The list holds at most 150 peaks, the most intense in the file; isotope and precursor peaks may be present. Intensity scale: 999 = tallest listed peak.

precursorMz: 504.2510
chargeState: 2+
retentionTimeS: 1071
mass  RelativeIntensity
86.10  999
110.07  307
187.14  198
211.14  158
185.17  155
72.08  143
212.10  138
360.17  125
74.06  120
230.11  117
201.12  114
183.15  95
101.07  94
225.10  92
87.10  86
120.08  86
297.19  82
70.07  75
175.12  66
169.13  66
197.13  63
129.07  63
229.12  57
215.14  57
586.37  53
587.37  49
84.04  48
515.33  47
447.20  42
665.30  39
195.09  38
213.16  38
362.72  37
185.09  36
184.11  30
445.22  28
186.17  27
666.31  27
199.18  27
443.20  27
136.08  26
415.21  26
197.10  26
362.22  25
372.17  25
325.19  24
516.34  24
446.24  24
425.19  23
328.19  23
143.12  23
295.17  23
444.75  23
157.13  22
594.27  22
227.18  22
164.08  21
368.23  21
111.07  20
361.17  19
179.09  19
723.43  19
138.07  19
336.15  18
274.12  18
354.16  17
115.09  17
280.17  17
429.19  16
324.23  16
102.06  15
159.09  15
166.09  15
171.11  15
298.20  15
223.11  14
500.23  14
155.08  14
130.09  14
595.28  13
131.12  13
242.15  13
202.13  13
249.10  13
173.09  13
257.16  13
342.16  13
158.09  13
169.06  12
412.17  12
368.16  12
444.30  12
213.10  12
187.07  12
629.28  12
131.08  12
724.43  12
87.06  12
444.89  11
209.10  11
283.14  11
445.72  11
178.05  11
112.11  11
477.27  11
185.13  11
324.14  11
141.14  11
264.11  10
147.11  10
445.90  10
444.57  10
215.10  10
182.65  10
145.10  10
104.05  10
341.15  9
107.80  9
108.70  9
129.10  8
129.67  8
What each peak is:
  74.06 T immonium
  86.10 L/I immonium
  87.10 L/I immonium isotope
  101.07 a2
  110.07 H immonium
  111.07 H immonium isotope
  120.08 F immonium
  129.07 b2
  145.10 int. AT-CO
  155.08 int. AT-H2O
  157.13 int. LA-CO
  166.09 y1
  173.09 int. AT
  185.13 int. LA
  187.14 int. TL-CO
  195.09 int. HG
  197.10 int. SH-CO
  197.13 int. TL-H2O
  212.10 b3-H2O
  215.14 int. TL
  223.11 y2
  225.10 int. SH
  230.11 b3
  325.19 b4-H2O
  342.16 y3-H2O
  354.16 int. FSH-H2O
  360.17 y3
  361.17 y3 isotope
  372.17 int. FSH
  429.19 y4-H2O
  443.20 int. AFSH
  447.20 y4
  594.27 y5
  595.28 y5 isotope
  665.30 y6
  666.31 y6 isotope
Interpretation: GATLAFSHGF
Conf.: 99%
Competing matches: nothing close
Modified residues: none
Error: +0.2 ppm
Explained intensity: 56%
Cleavages seen: 8 of 9
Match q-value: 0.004
Observed mass: 1006.487 Da
Residues whose order the peaks leave open: G1-A2

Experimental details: Digestion protease: trypsin. Run on Q Exactive, fragmented with HCD.